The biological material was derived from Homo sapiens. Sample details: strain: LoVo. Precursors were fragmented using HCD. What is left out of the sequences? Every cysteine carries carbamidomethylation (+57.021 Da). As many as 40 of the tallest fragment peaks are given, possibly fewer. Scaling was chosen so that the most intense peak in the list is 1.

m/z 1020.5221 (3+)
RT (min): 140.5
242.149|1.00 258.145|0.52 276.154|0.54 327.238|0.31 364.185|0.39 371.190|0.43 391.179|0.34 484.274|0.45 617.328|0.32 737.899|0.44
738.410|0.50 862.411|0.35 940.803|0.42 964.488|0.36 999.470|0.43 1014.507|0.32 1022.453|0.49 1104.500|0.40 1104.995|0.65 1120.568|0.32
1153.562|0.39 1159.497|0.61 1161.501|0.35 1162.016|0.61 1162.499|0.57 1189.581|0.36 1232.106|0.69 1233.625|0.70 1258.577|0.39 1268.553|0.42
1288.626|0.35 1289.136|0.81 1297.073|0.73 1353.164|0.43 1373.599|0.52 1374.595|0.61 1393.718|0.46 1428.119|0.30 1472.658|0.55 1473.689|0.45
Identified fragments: 242.149 -> b3, 258.145 -> y2-H2O, 276.154 -> y2, 371.190 -> internal GALE, 391.179 -> y3, 484.274 -> b5, 617.328 -> b12++, 737.899 -> b14++, 862.411 -> y7, 999.470 -> y8, 1014.507 -> precursor-H2O+++, 1120.568 -> b11, 1159.497 -> y9, 1232.106 -> y21++, 1258.577 -> y10, 1288.626 -> y22++, 1289.136 -> y22++ M+1, 1353.164 -> y23++, 1373.599 -> y11, 1374.595 -> y11 M+1, 1472.658 -> y12
Suggested sequence: IGALELSANHNILQIVDVCHDVEKDEK - 99%
Modified residues: only the fixed ones
Molecular formula: C131H215N37O45S
Monoisotopic mass: 3058.5393 Da
Mass error: +1.7 ppm
Explained intensity: 54%
From protein: Probable ATP-dependent RNA helicase DDX5 (DDX5, P17844)
Protein positions: 302-328
Neutral mass: 3058.544 Da